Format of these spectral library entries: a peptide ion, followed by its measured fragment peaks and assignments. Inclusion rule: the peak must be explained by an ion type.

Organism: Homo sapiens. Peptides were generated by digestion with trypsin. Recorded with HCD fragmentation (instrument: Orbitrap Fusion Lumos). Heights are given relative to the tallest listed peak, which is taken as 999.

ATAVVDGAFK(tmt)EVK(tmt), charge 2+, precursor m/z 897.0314
155.081 64 b2-H2O
173.092 26 b2
226.119 305 b3-H2O
230.170 204 cleaved tag
244.130 36 b3
272.161 14 int. TAV
314.170 16 int. VVD
315.203 104 a4
325.189 15 b4-H2O
343.198 131 b4
376.277 166 y1
475.345 110 y2
586.382 20 y3-H2O
590.381 40 y6^2
604.387 96 y3
618.890 999 y7^2
676.403 108 y8^2
725.938 160 y9^2
775.472 104 y10^2
810.990 156 y11^2
861.510 71 y12^2
888.026 162 precursor-H2O^2
961.641 89 y4
1108.712 121 y5
1179.745 40 y6
1189.677 76 b10
1236.768 178 y7
1318.719 86 b11
1351.796 246 y8
1417.780 56 b12
1450.862 145 y9
Certainty: confident

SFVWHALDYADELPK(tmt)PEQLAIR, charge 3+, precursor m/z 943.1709
110.071 590 H immonium
120.080 366 F immonium
136.075 430 Y immonium
158.094 76 y1-NH3
159.091 536 W immonium
175.118 431 y1
207.112 766 a2
209.103 324 int. HA
227.103 101 int. PE
230.170 743 cleaved tag
235.108 542 b2
324.145 381 int. WH
334.177 406 b3
395.181 231 int. WHA
455.316 150 int. PK(tmt)
465.162 116 int. DYAD
520.262 136 b4
640.897 869 y9^2
657.314 390 b5
697.438 446 y10^2
728.343 167 b6
761.959 723 y11^2
826.472 690 y7
854.995 317 y13^2
936.517 867 y14^2
956.465 149 b8
994.036 816 y15^2
1050.579 928 y16^2
1086.095 999 y17^2
1154.621 625 y18^2
1280.778 890 y9
1393.846 210 y10
Certainty: confident

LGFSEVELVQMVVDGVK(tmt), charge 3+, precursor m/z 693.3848
120.081 193 F immonium
230.170 424 cleaved tag
376.276 999 y1
475.344 276 y2
532.366 916 y3
647.392 755 y4
746.461 571 y5
762.367 205 b7
845.528 110 y6
875.451 245 b8
974.516 144 b9
1102.568 97 b10
Certainty: confident